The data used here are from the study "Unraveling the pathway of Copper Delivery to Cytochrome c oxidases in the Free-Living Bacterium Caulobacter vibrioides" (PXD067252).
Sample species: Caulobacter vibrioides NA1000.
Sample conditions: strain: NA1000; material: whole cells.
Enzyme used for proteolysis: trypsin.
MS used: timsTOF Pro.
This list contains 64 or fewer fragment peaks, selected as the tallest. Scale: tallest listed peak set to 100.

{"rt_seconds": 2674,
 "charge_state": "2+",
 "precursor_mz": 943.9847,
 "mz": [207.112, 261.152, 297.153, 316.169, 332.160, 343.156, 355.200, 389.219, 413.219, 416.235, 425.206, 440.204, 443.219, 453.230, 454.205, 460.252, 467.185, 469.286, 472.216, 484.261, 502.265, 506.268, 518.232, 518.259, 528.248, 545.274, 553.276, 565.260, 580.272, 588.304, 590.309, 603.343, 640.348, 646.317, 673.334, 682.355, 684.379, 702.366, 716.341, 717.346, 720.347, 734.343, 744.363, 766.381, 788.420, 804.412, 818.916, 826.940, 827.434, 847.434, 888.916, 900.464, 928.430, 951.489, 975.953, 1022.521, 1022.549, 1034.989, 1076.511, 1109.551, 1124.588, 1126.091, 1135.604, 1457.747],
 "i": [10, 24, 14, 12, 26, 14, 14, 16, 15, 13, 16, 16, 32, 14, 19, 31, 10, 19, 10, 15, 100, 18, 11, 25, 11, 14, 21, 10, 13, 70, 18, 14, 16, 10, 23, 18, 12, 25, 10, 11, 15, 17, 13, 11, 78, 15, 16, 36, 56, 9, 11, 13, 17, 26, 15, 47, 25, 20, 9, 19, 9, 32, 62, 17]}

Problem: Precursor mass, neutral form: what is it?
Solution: In daltons, 1885.955, from (m/z − 1.00728) × 2.

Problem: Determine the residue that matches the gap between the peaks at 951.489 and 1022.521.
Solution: They sit 71.032 apart, and that matches alanine (A) (residue mass 71.037).

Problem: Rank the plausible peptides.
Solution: SFPVASYLAYSLQQANK
Estimated confidence: secure, 99%

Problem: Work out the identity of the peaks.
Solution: 207.112 is a2; 261.152 is y2; 332.160 is b3; 413.219 is b4-H2O; 443.219 is y4-NH3; 460.252 is y4; 484.261 is b5-H2O; 502.265 is b5; 518.259 is int. PVASY; 588.304 is y5; 684.379 is y6-NH3; 734.343 is b7-H2O; 788.420 is y7; 826.940 is y15++; 827.434 is y15++ M+1; 847.434 is b8-H2O; 900.464 is y16++; 951.489 is y8; 1022.521 is y9; 1135.604 is y10

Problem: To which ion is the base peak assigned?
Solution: Ion b5 is the peak at m/z 502.265: the first 5 residues (SFPVA), charge 1+.

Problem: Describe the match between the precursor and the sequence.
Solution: Referenced to the computed m/z of 943.9860, the error is -1.4 ppm.